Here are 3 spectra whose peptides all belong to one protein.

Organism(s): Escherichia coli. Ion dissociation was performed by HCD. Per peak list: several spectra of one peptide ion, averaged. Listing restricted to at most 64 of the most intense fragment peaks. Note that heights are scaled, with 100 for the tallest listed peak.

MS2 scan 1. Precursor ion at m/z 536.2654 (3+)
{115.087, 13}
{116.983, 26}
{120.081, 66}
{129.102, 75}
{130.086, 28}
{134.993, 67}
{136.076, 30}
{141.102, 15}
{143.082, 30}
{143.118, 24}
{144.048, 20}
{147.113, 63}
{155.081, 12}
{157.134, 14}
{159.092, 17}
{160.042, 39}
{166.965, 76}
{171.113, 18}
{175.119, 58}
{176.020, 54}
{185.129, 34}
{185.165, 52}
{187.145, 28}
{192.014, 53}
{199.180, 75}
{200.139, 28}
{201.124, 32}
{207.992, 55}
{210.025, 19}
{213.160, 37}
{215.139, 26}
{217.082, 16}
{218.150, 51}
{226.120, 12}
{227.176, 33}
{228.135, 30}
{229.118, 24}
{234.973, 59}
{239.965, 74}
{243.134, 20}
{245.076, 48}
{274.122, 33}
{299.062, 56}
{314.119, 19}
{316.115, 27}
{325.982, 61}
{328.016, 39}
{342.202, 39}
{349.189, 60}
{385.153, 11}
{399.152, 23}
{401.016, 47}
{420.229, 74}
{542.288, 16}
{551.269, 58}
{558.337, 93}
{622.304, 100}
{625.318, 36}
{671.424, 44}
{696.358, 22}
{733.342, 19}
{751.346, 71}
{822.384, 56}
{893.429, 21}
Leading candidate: LLDEATAAAEAMAMAK
Reliability: firm, 99%
Also possible: none
Peak identities: [(622.304, "y6"), (199.180, "a2"), (129.102, "y1-H2O"), (420.229, "y4"), (751.346, "y7"), (147.113, "y1"), (349.189, "y3"), (551.269, "y5"), (822.384, "y8"), (218.150, "y2"), (342.202, "b3"), (625.318, "b6-H2O"), (227.176, "b2"), (274.122, "int. AMA"), (201.124, "y2-NH3"), (130.086, "y1-NH3"), (200.139, "y2-H2O"), (316.115, "int. DEA"), (696.358, "b7-H2O"), (893.429, "y9"), (733.342, "y7-H2O"), (542.288, "b5")]

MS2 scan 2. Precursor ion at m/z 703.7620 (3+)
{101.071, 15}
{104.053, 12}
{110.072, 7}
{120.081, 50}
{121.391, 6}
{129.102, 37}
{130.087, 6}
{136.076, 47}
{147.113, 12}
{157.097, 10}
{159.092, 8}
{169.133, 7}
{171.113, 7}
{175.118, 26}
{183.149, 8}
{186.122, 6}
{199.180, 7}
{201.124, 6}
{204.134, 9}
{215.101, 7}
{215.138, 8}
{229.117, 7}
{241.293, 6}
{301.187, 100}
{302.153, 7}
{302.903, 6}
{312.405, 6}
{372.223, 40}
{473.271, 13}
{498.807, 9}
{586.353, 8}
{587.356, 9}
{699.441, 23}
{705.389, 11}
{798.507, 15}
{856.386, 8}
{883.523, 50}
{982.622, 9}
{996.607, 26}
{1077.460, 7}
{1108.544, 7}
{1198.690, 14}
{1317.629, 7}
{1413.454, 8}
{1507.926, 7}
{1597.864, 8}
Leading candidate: KIVVSVAADIMALVLLTAPGK
Reliability: firm, 99%
Also possible: none
Peak identities: [(301.187, "y3"), (883.523, "b9"), (372.223, "y4"), (129.102, "y1-H2O"), (996.607, "b10"), (699.441, "y7"), (798.507, "y8"), (1198.690, "b12"), (473.271, "y5"), (147.113, "y1"), (104.053, "Imm-M"), (204.134, "y2"), (498.807, "b10^2"), (982.622, "y10"), (215.138, "int. LT"), (586.353, "y6"), (229.117, "int. DI"), (171.113, "int. VA"), (201.124, "int. DI-CO"), (130.087, "y1-NH3"), (186.122, "y2-H2O")]

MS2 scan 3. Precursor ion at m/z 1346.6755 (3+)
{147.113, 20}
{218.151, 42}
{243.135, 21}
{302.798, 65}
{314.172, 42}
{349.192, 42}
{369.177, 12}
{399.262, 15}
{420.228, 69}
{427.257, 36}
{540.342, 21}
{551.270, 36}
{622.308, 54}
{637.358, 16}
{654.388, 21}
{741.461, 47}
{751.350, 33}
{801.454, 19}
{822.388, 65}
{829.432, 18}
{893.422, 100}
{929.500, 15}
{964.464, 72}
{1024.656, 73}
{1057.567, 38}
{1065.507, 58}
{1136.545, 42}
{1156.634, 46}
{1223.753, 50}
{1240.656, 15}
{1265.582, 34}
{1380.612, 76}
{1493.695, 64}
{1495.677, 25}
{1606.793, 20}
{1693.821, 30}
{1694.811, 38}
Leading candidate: LEALLNFQQVTLDLTGLDMASASLLDEATAAAEAMAMAK
Reliability: firm, 99%
Also possible: none
Peak identities: [(893.422, "y9"), (1380.612, "y14"), (964.464, "y10"), (420.228, "y4"), (822.388, "y8"), (1493.695, "y15"), (1065.507, "y11"), (622.308, "y6"), (1156.634, "b10"), (218.151, "y2"), (314.172, "b3"), (349.192, "y3"), (1136.545, "y12"), (1694.811, "y17 iso1"), (1057.567, "b9"), (427.257, "b4"), (551.270, "y5"), (1265.582, "y13"), (751.350, "y7"), (1693.821, "y17"), (243.135, "b2"), (540.342, "b5"), (654.388, "b6"), (1606.793, "y16"), (147.113, "y1"), (801.454, "b7"), (637.358, "b6-NH3"), (399.262, "a4"), (1240.656, "b11-NH3")]

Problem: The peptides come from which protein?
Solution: Glycine dehydrogenase (decarboxylating) (gcvP, P33195).

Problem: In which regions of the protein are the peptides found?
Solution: LEALLNFQQVTLDLTGLDMASASLLDEATAAAEAMAMAK (124-162), LLDEATAAAEAMAMAK (147-162), KIVVSVAADIMALVLLTAPGK (240-260).

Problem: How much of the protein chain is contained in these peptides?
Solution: Residues covered: 60; residues in the protein: 957; coverage: 6%.